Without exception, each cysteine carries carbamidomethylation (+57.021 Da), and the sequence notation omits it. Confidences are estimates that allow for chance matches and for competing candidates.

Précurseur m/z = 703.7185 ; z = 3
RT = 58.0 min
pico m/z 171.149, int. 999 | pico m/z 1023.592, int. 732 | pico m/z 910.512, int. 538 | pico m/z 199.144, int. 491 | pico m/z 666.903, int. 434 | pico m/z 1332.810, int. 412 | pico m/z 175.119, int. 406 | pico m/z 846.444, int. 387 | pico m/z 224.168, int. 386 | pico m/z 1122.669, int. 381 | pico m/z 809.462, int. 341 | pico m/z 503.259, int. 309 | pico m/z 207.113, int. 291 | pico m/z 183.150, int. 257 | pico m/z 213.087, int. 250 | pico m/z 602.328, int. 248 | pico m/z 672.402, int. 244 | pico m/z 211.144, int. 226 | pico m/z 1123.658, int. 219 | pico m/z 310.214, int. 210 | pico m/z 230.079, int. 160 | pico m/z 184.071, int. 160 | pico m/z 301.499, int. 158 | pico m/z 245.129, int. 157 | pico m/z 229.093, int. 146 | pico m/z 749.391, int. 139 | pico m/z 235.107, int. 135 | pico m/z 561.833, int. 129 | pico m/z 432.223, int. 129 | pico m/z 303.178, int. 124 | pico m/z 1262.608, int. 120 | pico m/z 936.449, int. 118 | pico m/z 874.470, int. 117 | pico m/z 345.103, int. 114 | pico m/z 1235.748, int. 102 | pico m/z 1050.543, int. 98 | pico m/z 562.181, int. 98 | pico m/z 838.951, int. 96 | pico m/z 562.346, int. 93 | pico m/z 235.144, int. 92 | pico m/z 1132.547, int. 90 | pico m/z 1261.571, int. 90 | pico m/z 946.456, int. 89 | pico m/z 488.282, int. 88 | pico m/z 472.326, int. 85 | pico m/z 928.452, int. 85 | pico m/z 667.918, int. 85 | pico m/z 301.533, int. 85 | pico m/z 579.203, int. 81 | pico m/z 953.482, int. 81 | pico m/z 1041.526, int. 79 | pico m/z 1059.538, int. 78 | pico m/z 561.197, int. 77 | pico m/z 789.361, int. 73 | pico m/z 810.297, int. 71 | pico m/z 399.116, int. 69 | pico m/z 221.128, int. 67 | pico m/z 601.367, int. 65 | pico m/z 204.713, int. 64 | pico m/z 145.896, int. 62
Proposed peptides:
1. VVYADNDPIVLTHAEALLR (firm)
Formula: C95H153N25O29
Monoisotopic mass: 2108.1266 Da
Explained intensity: 61%
Cleavages seen: 13 of 18
Order not fixed by the main ion series: D5-D7, A16-L18
What each peak is: a2 (171.15); y1 (175.12); internal PI-CO (183.15); b2 (199.14); internal YA-CO (207.11); internal PI (211.14); internal DP (213.09); internal DN (230.08); internal YA (235.11); internal PIV (310.21); internal DND (345.10); y4 (472.33); y10 2+ (561.83); y5 (601.37); y12 2+ (666.90); y6 (672.40); y7 (809.46); y15 2+ (838.95); y16 2+ (874.47); y8 (910.51); y9 (1023.59); y10 (1122.67); y11 (1235.75); y12 (1332.81)
Apparently also in the isolation window: SDLTTDRFLPDPFVAEAGR/3 at m/z 703.02, with y3 (303.18); y4 (432.22); y5 (503.26); y6 (602.33); y7 (749.39); y8 (846.44); b8 (936.45)

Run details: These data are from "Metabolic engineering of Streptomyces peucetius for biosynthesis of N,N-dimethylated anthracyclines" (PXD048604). This sample is of Streptomyces peucetius subsp. caesius origin. Digestion of the proteins employed trypsin. How were the spectra acquired? On Q Exactive HF, using HCD.